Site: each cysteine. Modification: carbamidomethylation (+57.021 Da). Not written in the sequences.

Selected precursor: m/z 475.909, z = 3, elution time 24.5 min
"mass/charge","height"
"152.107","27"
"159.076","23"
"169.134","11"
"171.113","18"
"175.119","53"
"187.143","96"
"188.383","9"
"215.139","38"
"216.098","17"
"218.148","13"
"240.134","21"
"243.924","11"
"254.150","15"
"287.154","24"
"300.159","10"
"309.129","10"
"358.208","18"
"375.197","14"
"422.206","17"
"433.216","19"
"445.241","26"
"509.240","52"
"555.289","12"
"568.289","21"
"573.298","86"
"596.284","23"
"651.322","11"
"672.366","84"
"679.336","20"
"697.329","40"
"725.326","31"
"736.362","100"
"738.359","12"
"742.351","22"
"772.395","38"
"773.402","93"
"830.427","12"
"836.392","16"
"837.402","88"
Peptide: REFYEKPTAER
Conf.: 0.99
Alternative assignments: none in contention
PTMs: none; Molecular formula: C63H96N18O20; Cleavages seen: 6 of 10; Protein match: Small ribosomal subunit protein bS21B (rpsU2, Q1LK40); Residues: 35-45; Species: Cupriavidus metallidurans; Specificity: one end was not made by the enzyme
Peak labels:
ion	m/z
y5	573.30
y1	175.12
a5	697.33
b5	725.33
y5++	287.15
b4	596.28
a4	568.29
b3	433.22
b6-NH3	836.39
y3	375.20
y7	830.43
y5-H2O	555.29

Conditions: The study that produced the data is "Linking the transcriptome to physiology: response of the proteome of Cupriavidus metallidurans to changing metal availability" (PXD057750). The sample was obtained from Cupriavidus metallidurans CH34. Sample details: medium: Tris-buffered mineral salt medium with sodium gluconate. Enzyme: trypsin. How were the spectra acquired? On Orbitrap Exploris 480, using HCD.